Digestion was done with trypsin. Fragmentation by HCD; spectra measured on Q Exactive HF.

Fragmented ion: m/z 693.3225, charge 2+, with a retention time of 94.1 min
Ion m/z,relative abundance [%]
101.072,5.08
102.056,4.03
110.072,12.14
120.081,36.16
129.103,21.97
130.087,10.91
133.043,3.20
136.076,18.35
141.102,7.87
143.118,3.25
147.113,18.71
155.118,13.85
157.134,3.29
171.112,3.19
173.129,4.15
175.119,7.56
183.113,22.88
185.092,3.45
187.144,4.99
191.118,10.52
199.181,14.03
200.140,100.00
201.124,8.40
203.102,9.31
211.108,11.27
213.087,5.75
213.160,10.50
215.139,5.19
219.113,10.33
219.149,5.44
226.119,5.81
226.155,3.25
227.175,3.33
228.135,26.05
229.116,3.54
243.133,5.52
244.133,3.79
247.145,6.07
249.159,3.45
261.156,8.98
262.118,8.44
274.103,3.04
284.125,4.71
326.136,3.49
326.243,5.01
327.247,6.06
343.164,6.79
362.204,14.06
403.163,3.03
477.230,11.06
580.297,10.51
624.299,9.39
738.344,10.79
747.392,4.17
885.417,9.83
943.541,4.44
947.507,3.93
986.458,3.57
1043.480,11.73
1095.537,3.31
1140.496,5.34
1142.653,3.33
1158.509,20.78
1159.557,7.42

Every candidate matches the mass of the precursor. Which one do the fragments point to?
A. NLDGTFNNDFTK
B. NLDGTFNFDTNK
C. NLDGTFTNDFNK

B, that is, NLDGTFNFDTNK. Matched ions (b and y): 9 for A, 12 for B and 9 for C.

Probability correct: 99%
Assigned peaks:
y1: 147.113
y2: 261.156
y3: 362.204
y4: 477.230
y5: 624.299
y6: 738.344
y7: 885.417
y8: 986.458
y9: 1043.480
y10: 1158.509
b2: 228.135
b3: 343.164
y1-H2O: 129.103
y1-NH3: 130.087
y2-NH3: 244.133
y10-H2O: 1140.496
b2-NH3: 211.108
b3-NH3: 326.136
a2: 200.140
int. FN: 262.118
int. DGT: 274.103
imm. F: 120.081